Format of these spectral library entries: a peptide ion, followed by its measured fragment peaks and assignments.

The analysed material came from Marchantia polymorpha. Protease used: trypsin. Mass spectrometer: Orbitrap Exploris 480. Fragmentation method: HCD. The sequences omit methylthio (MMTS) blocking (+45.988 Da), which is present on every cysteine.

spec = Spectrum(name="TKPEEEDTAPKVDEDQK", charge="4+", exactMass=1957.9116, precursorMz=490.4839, ms2=[(129.1019, 999, "y1-H2O"), (130.0499, 36), (130.0861, 78, "y1-NH3"), (145.0969, 85, "int TA-CO"), (147.1125, 130, "y1"), (173.0917, 42, "int TA"), (189.0869, 42, "int DT-CO"), (195.1125, 37), (199.0709, 68, "int DT-H2O"), (199.1073, 114, "int PE-CO"), (212.1389, 67, "b2-H2O"), (217.0818, 39, "int DT"), (226.1545, 221, "int KP"), (227.1021, 154, "int PE"), (230.1494, 95, "b2"), (240.1339, 55), (245.0769, 42, "int ED"), (257.1601, 134, "y2-H2O"), (258.1443, 223, "y2-NH3"), (275.1707, 169, "y2"), (325.2223, 36, "int PKV"), (356.1443, 138, "int PEE"), (431.2186, 39, "y7 2+"), (440.2505, 47, "int PKVD"), (479.7444, 310, "y8 2+"), (485.1866, 64, "int PEEE"), (515.2625, 63, "y9 2+"), (519.2399, 61, "y4"), (565.7874, 69, "y10 2+"), (582.2017, 40), (600.2136, 87, "int PEEED"), (623.3007, 69, "y11 2+"), (634.2654, 114, "y5"), (684.3130, 127), (733.3348, 204, "y6"), (758.3986, 42), (829.3543, 34, "b7"), (832.4370, 72), (861.4315, 79, "y7"), (958.4819, 153, "y8")])
P(correct): 99%

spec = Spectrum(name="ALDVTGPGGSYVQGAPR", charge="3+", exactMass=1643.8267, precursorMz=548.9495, ms2=[(127.0863, 118, "int GP-CO"), (129.0546, 123), (129.1020, 140), (131.0701, 340), (136.0755, 999, "immonium Y"), (145.0604, 128, "int GS"), (145.0969, 742), (149.0806, 267), (155.0813, 114, "int GP"), (157.1334, 474, "a2"), (159.0762, 132, "int TG"), (165.0544, 289), (173.0918, 470), (175.1188, 143, "y1"), (182.0809, 704), (185.1282, 276, "b2"), (187.1076, 163), (205.1069, 114), (212.1026, 118, "int GPG"), (223.1183, 122), (230.1128, 167), (244.0925, 106), (255.1445, 219, "y2-NH3"), (272.1718, 187, "y2"), (283.1276, 173), (300.1550, 370, "b3"), (322.1392, 126), (400.2295, 713, "y4"), (423.1870, 142), (455.1883, 115), (511.2594, 166, "y5-NH3"), (526.2244, 134), (528.2877, 778, "y5"), (536.2710, 131), (544.2340, 128), (544.7764, 143, "y11 2+"), (627.3564, 323, "y6"), (790.4195, 169, "y7"), (934.4748, 109, "y9"), (991.4949, 215, "y10")])
P(correct): 99%

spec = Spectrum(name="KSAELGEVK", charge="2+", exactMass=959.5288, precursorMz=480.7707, ms2=[(129.1020, 999, "y1-H2O"), (130.0861, 239, "y1-NH3"), (131.0815, 29, "int SA-CO"), (147.1126, 385, "y1"), (159.0760, 45, "int SA"), (171.1128, 41, "int LG"), (187.0712, 59, "int GE"), (198.1234, 60, "b2-H2O"), (199.1076, 45, "b2-NH3"), (201.0865, 33, "int AE"), (216.1341, 43, "b2"), (228.1703, 37, "y2-H2O"), (246.1808, 325, "y2"), (288.1186, 108, "int SAE"), (300.1552, 73, "int ELG"), (357.2133, 26, "y3-H2O"), (401.2019, 36, "int SAEL"), (411.1870, 33), (416.2134, 30, "b4"), (432.2445, 147, "y4"), (440.2135, 38), (458.2242, 33), (471.7658, 41, "prec-H2O 2+"), (472.2623, 106, "prec-NH3 2+"), (500.2343, 40), (529.2973, 38, "b5"), (545.3287, 179, "y5"), (569.2539, 38), (587.2661, 95), (656.3608, 30, "y6-H2O"), (674.3703, 101, "y6"), (687.3649, 34, "a7"), (697.3509, 56, "b7-H2O"), (698.3342, 59, "b7-NH3"), (715.3598, 162, "b7"), (745.4074, 275, "y7"), (786.4351, 31, "a8"), (814.4285, 126, "b8"), (832.4395, 761, "y8"), (842.4257, 51)])
P(correct): 99%

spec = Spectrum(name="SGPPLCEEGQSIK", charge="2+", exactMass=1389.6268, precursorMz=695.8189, ms2=[(127.0863, 134, "int GP-CO"), (129.1019, 177, "y1-H2O"), (130.0859, 135, "y1-NH3"), (145.0603, 66, "b2"), (147.1125, 251, "y1"), (155.0812, 109, "int GP"), (173.1280, 136, "int SI-CO"), (175.1186, 62), (183.1488, 189, "int PL-CO"), (198.0867, 105, "int QS-H2O"), (201.1229, 106, "int SI"), (211.1435, 122, "int PL"), (216.0973, 80, "int QS"), (232.1394, 66), (242.1130, 187, "b3"), (260.1961, 67, "y2"), (272.1599, 62), (308.1963, 80, "int PPL"), (312.1542, 66), (339.1654, 84, "b4"), (347.2277, 113, "y3"), (532.3074, 187, "y5"), (575.2660, 266, "y10 2+"), (623.7924, 958, "y11 2+"), (661.3491, 123, "y6"), (662.3034, 152), (686.8357, 120), (775.3939, 116), (790.3928, 164, "y7"), (804.3618, 162), (862.4250, 247), (917.4425, 98), (933.4617, 225), (939.3886, 514, "y8"), (969.3780, 68), (987.3892, 107), (1052.4731, 261, "y9"), (1062.5045, 153), (1149.5248, 999, "y10"), (1175.5881, 117)])
P(correct): 99%

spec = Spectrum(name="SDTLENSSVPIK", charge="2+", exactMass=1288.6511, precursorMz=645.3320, ms2=[(129.1019, 62, "y1-H2O"), (130.0860, 76, "y1-NH3"), (147.1125, 230, "y1"), (157.0604, 98), (169.1334, 42, "int VP-CO"), (175.0710, 118, "a2"), (183.1489, 160, "int PI-CO"), (187.1438, 242, "int TL-CO"), (197.1282, 46, "int VP"), (202.0820, 31, "int NS"), (203.0659, 294, "b2"), (211.1438, 130, "int PI"), (215.1387, 119, "int TL"), (217.0818, 35, "int DT"), (243.1335, 45, "int LE"), (258.1079, 47), (260.0868, 27), (260.1962, 69, "y2"), (271.1034, 40), (276.1188, 36, "a3"), (285.1196, 27), (286.1028, 284, "b3-H2O"), (304.1133, 355, "b3"), (339.2382, 42, "y3-H2O"), (357.2490, 999, "y3"), (370.1710, 34), (371.1921, 87, "int SSVP"), (399.1865, 76, "b4-H2O"), (400.1456, 46), (417.1967, 29, "b4"), (456.3169, 69, "y4"), (499.2136, 37), (543.3489, 47, "y5"), (630.3805, 115, "y6"), (744.4236, 280, "y7"), (855.4552, 67, "y8-H2O"), (856.4460, 63, "y8-NH3"), (873.4661, 468, "y8"), (986.5499, 132, "y9"), (1087.6002, 55, "y10")])
P(correct): 99%

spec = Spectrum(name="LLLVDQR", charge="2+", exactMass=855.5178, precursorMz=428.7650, ms2=[(129.1020, 167), (130.0860, 82), (147.1126, 97), (153.1020, 94), (157.0969, 118), (167.0813, 163), (173.0919, 98), (175.1187, 103, "y1"), (180.1129, 142), (181.0969, 726), (183.1125, 96), (185.0917, 115), (199.1802, 461, "a2"), (208.1077, 503), (209.0918, 592), (227.1749, 220, "b2"), (228.1339, 152), (237.0899, 245), (245.0951, 401), (270.1444, 468), (270.1809, 77), (284.1596, 158), (303.1770, 562, "y2"), (334.1426, 999), (360.2237, 79), (387.7101, 180), (392.1922, 132), (395.2282, 114), (418.2033, 90, "y3"), (460.2531, 77), (477.2811, 169), (488.2476, 87), (505.2761, 638), (516.3133, 199), (517.2727, 198, "y4"), (523.2861, 209), (567.3122, 114), (629.3971, 133), (630.3549, 583, "y5"), (743.4394, 237, "y6")])
P(correct): 95%